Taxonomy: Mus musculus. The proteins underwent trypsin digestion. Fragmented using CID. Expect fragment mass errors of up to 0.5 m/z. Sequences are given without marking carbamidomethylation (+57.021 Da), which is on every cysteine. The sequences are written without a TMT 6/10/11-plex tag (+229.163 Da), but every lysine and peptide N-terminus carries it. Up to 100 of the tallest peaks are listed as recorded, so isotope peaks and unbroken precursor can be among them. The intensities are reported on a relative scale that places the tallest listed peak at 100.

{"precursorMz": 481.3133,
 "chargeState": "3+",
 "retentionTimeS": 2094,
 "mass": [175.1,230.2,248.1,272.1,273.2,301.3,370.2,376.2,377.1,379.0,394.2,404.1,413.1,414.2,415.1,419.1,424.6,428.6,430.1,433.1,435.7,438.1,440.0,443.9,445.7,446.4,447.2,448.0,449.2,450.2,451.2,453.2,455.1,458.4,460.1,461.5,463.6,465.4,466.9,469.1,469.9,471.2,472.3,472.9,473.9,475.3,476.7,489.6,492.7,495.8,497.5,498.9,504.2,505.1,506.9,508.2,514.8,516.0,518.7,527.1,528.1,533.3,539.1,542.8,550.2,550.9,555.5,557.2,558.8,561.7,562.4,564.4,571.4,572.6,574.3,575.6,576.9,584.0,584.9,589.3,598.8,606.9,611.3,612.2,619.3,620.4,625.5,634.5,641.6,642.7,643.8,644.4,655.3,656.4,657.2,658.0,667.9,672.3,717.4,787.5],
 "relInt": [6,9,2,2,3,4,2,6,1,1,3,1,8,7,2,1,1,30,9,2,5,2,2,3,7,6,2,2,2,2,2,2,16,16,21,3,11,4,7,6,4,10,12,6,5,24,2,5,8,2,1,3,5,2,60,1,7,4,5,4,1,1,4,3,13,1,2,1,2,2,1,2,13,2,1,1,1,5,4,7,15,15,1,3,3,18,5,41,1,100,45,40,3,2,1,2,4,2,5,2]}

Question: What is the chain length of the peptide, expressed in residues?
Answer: A total of 9 residues.

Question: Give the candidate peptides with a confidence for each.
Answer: ALLQKPSAR (high)

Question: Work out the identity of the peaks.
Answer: 175.1 y1; 273.2 a1; 301.3 b1; 430.1 y4; 458.4 y6++; 475.3 prec-H2O+++; 506.9 b5++; 514.8 y7++; 571.4 y8++; 598.8 b7++; 634.5 b8++

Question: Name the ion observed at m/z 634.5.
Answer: The annotation at m/z 634.5 is b8++, which stands for the first 8 residues (ALLQKPSA), charge 2+.